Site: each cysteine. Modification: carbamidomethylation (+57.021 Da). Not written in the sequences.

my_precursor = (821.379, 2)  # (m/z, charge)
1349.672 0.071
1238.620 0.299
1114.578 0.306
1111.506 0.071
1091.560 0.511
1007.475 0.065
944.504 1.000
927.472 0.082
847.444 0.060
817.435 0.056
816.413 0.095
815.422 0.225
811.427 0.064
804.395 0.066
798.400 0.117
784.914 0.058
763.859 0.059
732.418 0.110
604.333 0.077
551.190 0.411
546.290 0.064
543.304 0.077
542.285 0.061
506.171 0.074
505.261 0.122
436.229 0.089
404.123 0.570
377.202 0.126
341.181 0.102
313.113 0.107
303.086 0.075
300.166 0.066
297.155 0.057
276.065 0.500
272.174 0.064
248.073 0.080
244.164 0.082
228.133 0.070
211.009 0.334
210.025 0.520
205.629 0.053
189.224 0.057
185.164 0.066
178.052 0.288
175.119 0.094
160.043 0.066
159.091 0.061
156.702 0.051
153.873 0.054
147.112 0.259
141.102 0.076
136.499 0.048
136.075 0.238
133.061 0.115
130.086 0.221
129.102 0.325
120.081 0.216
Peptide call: DCQFFPDKVQTEK - 0.99
PTMs: only the fixed ones
Calculated mass: 1640.7505 Da
Matched intensity: 57%
Backbone bonds with an ion: 11 of 12
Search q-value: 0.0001
Observed mass: 1640.743 Da
Residues whose order the peaks leave open: T11-E12
Peaks accounted for: {"120.081": "imm. F", "129.102": "y1-H2O", "130.086": "y1-NH3", "147.112": "y1", "228.133": "int. VQ", "248.073": "a2", "276.065": "b2", "341.181": "int. PDK", "377.202": "y3", "404.123": "b3", "505.261": "y4", "546.290": "y9^2", "551.190": "b4", "604.333": "y5", "732.418": "y6", "763.859": "y12^2", "847.444": "y7", "927.472": "y8-NH3", "944.504": "y8", "1091.560": "y9", "1238.620": "y10", "1349.672": "y11-NH3"}

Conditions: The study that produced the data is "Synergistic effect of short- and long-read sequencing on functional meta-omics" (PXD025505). Sample conditions: organism: human gut metagenome; material: feces; clinical group: healthy; extract: protein fraction from sequential DNA/RNA/protein extraction, in-gel tryptic digest. Protease for the digest: trypsin. Analysis was carried out on Q Exactive HF.